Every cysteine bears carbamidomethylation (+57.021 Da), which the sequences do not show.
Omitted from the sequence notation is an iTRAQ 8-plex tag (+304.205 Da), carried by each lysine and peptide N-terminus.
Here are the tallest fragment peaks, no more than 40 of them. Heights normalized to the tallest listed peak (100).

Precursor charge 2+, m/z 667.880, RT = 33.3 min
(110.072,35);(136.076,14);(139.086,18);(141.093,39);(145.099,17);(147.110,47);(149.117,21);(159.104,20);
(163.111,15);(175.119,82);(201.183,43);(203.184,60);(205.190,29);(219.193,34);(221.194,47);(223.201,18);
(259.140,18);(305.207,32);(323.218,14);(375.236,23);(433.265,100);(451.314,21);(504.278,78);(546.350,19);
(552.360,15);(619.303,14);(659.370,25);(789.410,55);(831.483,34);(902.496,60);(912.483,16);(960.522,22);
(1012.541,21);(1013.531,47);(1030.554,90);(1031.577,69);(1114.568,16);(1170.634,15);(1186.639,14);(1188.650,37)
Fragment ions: y1+ at 175.12, y3+ at 375.24, y4+ at 504.28, y5+ at 619.30, y7+ at 789.41, y8+ at 902.50, b1+ at 433.27, b2+ at 546.35, b5+ at 831.48, b6+ at 960.52, y2-NH3+ at 259.14, prec-NH3++ at 659.37
ID: QLGLDEVTR - 99%
Elemental formula: C50[13C]7H99N16[15N]O19 | Theoretical neutral mass: 1333.7508 Da | Source protein: DUF885 domain-containing protein (C7M84_004121, A0A3R7MBE1) | Protein positions: 283-291 | Specificity: one end was not made by the enzyme | Residues the ladder does not order: G3-L4, V7-T8

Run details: Species sampled: Penaeus vannamei. Conditions of this sample: material: hepatopancreas; treatment: white spot syndrome virus infection; time: 12 h post infection. The digest was prepared with trypsin. Mass spectrometer: Q Exactive HF.